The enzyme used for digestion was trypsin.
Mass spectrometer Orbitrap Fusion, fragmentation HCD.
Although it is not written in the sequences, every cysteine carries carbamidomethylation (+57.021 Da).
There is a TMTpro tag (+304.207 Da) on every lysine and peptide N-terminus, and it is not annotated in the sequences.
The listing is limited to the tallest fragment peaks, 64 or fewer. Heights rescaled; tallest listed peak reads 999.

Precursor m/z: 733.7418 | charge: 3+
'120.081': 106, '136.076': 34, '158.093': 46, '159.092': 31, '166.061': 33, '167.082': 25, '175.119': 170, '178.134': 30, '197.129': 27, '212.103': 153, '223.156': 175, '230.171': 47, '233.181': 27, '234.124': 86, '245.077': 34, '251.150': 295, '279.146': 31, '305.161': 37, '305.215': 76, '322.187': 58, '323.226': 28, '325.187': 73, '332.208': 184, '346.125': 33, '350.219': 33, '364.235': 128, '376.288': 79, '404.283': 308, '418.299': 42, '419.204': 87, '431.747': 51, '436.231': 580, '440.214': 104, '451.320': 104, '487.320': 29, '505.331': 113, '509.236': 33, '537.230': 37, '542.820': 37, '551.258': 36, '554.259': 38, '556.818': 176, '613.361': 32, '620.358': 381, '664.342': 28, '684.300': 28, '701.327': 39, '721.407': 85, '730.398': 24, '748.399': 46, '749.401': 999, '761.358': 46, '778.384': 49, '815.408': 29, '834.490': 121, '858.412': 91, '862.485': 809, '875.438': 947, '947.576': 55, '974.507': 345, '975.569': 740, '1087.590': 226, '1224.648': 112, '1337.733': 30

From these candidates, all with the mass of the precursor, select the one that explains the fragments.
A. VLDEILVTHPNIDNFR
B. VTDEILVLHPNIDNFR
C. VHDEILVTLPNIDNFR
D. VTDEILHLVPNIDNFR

Candidate D, VTDEILHLVPNIDNFR. The b and y ions that match come to 8 for A, 15 for B, 8 for C and 19 for D.

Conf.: firm
Annotation:
120.081 imm. F
158.093 y1-NH3
175.119 y1
197.129 int. VP
212.103 int. PN
223.156 int. LH-CO
245.077 int. DE
251.150 int. LH
305.161 y2-NH3
305.215 cleaved tag
322.187 y2
325.187 int. PNI
346.125 int. TDE
350.219 int. HLV
364.235 int. ILH
376.288 a1
404.283 b1
419.204 y3-NH3
436.231 y3
440.214 int. PNID
487.320 b2-H2O
505.331 b2
551.258 y4
554.259 int. PNIDN
556.818 b7++
613.361 b8++
620.358 b3
664.342 y5
701.327 int. PNIDNF
721.407 a4
749.401 b4
761.358 y6-NH3
778.384 y6
834.490 a5
858.412 y7-NH3
862.485 b5
875.438 y7
947.576 a6
974.507 y8
975.569 b6
1087.590 y9
1224.648 y10
1337.733 y11